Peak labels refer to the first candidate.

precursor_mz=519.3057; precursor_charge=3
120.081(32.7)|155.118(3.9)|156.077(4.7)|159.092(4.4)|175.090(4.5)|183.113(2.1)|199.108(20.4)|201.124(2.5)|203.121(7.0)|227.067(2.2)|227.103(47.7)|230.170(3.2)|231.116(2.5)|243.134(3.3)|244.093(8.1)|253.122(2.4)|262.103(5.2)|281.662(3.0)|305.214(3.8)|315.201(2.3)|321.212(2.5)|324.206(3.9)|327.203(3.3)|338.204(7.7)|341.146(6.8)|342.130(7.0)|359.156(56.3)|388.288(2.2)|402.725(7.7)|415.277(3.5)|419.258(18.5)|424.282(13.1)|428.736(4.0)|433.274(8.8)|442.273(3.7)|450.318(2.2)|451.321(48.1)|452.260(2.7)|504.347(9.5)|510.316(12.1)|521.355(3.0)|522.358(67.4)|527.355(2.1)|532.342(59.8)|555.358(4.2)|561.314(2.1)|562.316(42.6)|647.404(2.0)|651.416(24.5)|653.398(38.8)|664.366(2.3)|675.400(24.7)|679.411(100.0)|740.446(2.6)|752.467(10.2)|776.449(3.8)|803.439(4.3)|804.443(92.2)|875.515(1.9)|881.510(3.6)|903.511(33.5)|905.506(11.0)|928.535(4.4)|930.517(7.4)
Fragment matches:
- 203.121: internal VM-CO
- 231.116: internal VM
- 243.134: internal EI
- 305.214: cleaved tag
- 327.203: y3 2+
- 433.274: b1
- 451.321: y1
- 504.347: y2-H2O
- 522.358: y2
- 562.316: b2
- 647.404: a3
- 653.398: y3
- 675.400: b3
- 752.467: y4
- 776.449: a4
- 804.443: b4
- 875.515: a5
- 881.510: y5
- 903.511: b5
Putative peptide: [TMTpro]-QEIEVMAK[TMTpro]
Estimated confidence: firm
Chemical formula: C56[13C]14H120N12[15N]4O20S | Theoretical neutral mass: 1554.8937 Da | Explained intensity: 43% | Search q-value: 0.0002 | From protein: CAAX prenyl protease 1 homolog (Zmpste24, Q80W54) | Residues: 236-243 | Taxon: Mus musculus | Neutral mass: 1554.895 Da

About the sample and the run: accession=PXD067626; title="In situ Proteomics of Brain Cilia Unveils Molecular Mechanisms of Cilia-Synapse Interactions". Sample: Mus musculus. Sample details: extract: streptavidin-enriched biotinylated proteins; fraction: fraction 5. enzyme=trypsin. Precursors were fragmented using HCD.